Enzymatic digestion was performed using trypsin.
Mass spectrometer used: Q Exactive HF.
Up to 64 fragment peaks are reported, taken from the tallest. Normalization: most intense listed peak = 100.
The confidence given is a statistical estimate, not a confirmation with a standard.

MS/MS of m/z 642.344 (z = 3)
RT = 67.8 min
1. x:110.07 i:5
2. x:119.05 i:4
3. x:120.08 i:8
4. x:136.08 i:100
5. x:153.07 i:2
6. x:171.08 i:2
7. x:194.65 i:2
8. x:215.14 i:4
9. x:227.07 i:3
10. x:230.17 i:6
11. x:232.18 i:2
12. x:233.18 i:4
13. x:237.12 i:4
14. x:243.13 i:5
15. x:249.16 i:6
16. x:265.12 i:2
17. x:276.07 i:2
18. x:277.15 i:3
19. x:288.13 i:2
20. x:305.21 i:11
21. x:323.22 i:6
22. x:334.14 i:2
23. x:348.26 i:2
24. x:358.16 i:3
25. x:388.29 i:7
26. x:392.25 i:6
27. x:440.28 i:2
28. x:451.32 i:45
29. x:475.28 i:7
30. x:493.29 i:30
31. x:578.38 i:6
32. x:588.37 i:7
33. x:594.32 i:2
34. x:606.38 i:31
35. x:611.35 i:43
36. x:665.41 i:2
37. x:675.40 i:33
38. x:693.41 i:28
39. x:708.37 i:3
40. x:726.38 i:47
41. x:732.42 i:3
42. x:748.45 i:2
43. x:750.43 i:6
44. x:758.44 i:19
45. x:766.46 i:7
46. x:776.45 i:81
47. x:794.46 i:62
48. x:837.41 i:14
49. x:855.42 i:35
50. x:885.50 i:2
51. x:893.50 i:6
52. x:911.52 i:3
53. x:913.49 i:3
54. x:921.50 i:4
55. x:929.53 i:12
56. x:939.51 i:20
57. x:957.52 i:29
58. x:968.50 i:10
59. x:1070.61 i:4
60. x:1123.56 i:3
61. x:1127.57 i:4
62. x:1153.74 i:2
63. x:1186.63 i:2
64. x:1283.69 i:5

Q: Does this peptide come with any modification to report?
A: Yes, namely a TMTpro tag on the N-terminus, carbamidomethylation on C10 and a TMTpro tag on K11.

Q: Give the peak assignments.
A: y1 (451.32), y2 (611.35), y3 (726.38), y4 (855.42), y5 (968.50), b1 (392.25), b2 (493.29), b3 (606.38), b4 (693.41), b5 (794.46), b6 (957.52), b7 (1070.61), y2-NH3 (594.32), y3-H2O (708.37), y4-H2O (837.41), b2-H2O (475.28), b3-H2O (588.37), b4-H2O (675.40), b5-H2O (776.45), b6-H2O (939.51), a3 (578.38), a4 (665.41), a5 (766.46), a6 (929.53), int(TL) (215.14), int(TY-CO) (237.12), int(LE) (243.13), int(YL-CO) (249.16), int(TY) (265.12), int(DC(cam)) (276.07), int(YL) (277.15), int(LED) (358.16), immonium Y (136.08), intact tag (305.21)

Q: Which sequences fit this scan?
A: (tmtpro)-STLSTYLEDC(cam)K(tmtpro) - 99%

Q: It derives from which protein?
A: COMM domain-containing protein 3 (Commd3, Q6P9U3), residues 81 to 91.

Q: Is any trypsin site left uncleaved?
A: No missed cleavages.

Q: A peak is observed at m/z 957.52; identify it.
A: Identity of m/z 957.52: b6 - the first 6 residues (STLSTY), charge 1+.